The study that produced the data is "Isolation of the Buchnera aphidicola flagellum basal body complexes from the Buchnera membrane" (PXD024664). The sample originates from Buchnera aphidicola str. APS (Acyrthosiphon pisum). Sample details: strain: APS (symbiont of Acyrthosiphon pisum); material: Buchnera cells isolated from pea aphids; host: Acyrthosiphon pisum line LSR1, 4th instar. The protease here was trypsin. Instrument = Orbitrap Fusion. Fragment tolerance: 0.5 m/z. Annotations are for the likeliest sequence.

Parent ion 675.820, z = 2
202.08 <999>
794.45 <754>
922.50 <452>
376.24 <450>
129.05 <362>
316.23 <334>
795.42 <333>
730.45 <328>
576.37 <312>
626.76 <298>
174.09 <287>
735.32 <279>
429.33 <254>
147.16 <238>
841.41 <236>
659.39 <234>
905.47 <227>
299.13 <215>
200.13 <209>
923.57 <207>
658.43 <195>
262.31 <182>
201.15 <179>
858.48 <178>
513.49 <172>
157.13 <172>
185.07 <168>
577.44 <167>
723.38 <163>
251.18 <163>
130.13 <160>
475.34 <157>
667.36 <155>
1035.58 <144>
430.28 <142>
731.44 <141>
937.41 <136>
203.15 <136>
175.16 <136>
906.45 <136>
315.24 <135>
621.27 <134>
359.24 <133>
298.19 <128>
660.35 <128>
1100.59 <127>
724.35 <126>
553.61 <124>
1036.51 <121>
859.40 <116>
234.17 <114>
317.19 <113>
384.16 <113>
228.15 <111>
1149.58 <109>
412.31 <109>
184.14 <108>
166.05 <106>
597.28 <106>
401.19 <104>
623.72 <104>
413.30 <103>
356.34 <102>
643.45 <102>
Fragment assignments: y(1) +K = 147.16, y(2) +D = 262.31, y(3) +N = 376.24, y(4) +V = 475.34, y(5) +T = 576.37, y(6) +M[Oxidation] = 723.38, y(7) +A = 794.45, y(8) +Q = 922.50, y(9) +L = 1035.58, y(10) +N = 1149.58, b(2) +NS = 202.08, b(3) +N = 316.23, b(4) +L = 429.33, y(1)-H2O = 129.05, y(3)-NH3 = 359.24, y(8)-NH3 = 905.47, b(2)-H2O = 184.14, b(2)-NH3 = 185.07, b(3)-H2O = 298.19, b(3)-NH3 = 299.13, b(4)-NH3 = 412.31, b(8)-H2O = 858.48, a(2) = 174.09, a(4) = 401.19, y(7) 13C = 795.42, y(8)-NH3 13C = 906.45, y(8) 13C = 923.57, y(9) 13C = 1036.51
Potential peptides:
1. NSNLQAM[Oxidation]TVNDK, probability 99%
PTMs: oxidation on M7
Theoretical neutral mass: 1349.6245 Da
Backbone bonds with an ion: 10 of 11
From protein: Single-stranded DNA-binding protein (ssb, P57610)
Protein positions: 117-128
Observed mass: 1349.625 Da